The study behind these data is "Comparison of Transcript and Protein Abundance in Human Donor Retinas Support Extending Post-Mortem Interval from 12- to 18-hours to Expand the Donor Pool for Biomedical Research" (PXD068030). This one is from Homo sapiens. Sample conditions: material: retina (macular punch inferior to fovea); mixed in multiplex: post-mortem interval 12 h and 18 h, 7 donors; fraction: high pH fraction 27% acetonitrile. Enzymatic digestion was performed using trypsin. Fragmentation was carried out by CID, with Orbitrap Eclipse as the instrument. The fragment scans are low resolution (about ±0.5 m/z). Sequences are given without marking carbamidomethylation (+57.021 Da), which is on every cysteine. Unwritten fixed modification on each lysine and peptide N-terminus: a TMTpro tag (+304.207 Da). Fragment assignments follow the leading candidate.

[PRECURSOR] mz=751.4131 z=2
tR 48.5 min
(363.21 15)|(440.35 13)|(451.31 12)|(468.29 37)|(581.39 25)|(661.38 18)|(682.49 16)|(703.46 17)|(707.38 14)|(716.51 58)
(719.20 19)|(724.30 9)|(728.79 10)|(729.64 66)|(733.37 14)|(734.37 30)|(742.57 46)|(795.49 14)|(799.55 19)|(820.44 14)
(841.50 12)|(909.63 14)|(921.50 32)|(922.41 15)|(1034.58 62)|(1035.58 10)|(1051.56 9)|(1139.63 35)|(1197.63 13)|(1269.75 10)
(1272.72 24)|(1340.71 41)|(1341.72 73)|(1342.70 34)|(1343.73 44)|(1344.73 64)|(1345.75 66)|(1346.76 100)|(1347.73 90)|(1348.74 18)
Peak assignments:
363.21,y3
707.38,y6
820.44,y7
921.50,y8
1034.58,y9
468.29,b1
581.39,b2
682.49,b3
795.49,b4
909.63,b5
1139.63,b7
440.35,a1
742.57,precursor-H2O^2
922.41,y8 M+1
1035.58,y9 M+1
Suggested sequence: YLTLNTESTR
Match probability: 99%
Lower-ranked matches: -
PTMs: only the fixed ones; Molecular formula: C59[13C]7H109N15[15N]2O22; Calculated monoisotopic mass: 1500.8109 Da; Precursor mass error: +0.5 ppm; Share of listed intensity explained: 29%; Source protein: Cholinesterase (BCHE, P06276); Protein positions: 528-537; Species: Homo sapiens; Precursor neutral mass: 1500.812 Da